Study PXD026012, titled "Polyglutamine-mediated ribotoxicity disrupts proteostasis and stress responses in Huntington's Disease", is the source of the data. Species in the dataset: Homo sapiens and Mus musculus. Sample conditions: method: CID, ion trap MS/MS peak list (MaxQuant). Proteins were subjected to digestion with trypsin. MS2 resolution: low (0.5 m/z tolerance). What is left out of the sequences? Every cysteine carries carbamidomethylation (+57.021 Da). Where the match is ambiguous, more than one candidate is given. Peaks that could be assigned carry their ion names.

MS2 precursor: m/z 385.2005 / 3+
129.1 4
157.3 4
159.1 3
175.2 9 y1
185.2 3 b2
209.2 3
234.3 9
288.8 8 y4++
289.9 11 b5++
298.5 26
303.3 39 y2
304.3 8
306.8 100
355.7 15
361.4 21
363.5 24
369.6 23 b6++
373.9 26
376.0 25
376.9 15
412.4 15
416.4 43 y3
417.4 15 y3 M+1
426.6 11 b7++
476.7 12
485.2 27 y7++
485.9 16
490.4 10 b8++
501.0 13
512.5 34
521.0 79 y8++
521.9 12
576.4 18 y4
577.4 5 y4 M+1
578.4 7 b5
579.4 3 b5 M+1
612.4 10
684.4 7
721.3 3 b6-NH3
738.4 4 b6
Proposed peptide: LAHQQCLQR, confident, 99%
Molecular formula: C47H80N18O14S
Precursor mass error: -2.2 ppm
Intensity explained: 44%
Species: Homo sapiens
Measured neutral mass: 1152.580 Da
Order not shown by the fragments: H3-Q5